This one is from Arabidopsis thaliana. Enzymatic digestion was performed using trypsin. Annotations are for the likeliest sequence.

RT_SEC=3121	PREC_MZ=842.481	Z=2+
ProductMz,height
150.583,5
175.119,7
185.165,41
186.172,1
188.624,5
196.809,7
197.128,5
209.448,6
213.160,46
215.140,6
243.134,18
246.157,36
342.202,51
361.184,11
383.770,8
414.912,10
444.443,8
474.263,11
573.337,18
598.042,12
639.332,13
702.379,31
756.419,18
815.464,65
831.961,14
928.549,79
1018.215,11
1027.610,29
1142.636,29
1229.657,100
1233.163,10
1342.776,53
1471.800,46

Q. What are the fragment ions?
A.
175.119,y1
185.165,a2
213.160,b2
215.140,int IE-CO
243.134,int IE
246.157,y2
342.202,b3
361.184,y3
474.263,y4
573.337,y5
639.332,b6-H2O
702.379,y6
756.419,b7
815.464,y7
928.549,y8
1027.610,y9
1142.636,y10
1471.800,y13

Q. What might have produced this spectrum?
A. VIELSDVILEVLDAR
P(correct): 99%

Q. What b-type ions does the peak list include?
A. b2, b3 and b7.

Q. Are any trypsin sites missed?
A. Count: 0.

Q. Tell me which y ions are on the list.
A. y1, y2, y3, y4, y5, y6, y7, y8, y9, y10 and y13.

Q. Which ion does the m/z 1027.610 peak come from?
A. m/z 1027.610: y9, the last 9 residues (VILEVLDAR), charge 1+.